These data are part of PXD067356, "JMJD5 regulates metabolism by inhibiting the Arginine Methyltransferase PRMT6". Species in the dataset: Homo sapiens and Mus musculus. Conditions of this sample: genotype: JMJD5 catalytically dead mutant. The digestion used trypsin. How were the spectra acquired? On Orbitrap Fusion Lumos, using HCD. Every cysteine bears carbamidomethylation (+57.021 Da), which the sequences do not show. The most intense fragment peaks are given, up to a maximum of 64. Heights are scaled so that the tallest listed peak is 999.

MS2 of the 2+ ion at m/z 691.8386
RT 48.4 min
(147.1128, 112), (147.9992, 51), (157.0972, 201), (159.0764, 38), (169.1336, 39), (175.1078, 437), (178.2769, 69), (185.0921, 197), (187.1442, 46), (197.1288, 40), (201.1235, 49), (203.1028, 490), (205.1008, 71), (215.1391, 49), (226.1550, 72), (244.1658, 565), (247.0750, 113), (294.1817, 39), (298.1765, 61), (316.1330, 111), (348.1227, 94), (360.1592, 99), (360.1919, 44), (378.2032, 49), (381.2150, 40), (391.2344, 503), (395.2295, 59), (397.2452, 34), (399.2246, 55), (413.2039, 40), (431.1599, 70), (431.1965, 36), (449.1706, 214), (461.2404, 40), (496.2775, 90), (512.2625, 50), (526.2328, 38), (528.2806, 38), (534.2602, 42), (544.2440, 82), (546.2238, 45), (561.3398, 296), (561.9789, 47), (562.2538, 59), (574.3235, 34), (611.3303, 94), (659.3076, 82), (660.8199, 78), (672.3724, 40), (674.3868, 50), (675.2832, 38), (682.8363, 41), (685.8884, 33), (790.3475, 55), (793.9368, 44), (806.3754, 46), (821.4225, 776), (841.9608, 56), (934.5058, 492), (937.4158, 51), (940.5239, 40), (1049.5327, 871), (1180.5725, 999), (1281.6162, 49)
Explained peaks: y1 147.1128 | y2 244.1658 | y3 391.2344 | y5 561.3398 | y7 821.4225 | y8 934.5058 | y9 1049.5327 | y10 1180.5725 | y11 1281.6162 | b2 203.1028 | b4 449.1706 | b5 562.2538 | y2-H2O 226.1550 | y6-H2O 672.3724 | b2-H2O 185.0921 | b3-H2O 316.1330 | b4-H2O 431.1599 | b5-H2O 544.2440 | b6-H2O 675.2832 | a2 175.1078 | a5 534.2602 | prec-H2O++ 682.8363 | int. MD 247.0750 | int. TMD 348.1227 | int. MDL 360.1592 | int. LMEG 431.1965
ID: TTMDLMEGIFPK (prob. 0.99)
Calculated mass: 1381.6622 Da
Mass error: +0.4 ppm
Explained intensity: 77%
Bond coverage: 9 of 11
Precursor neutral mass: 1381.663 Da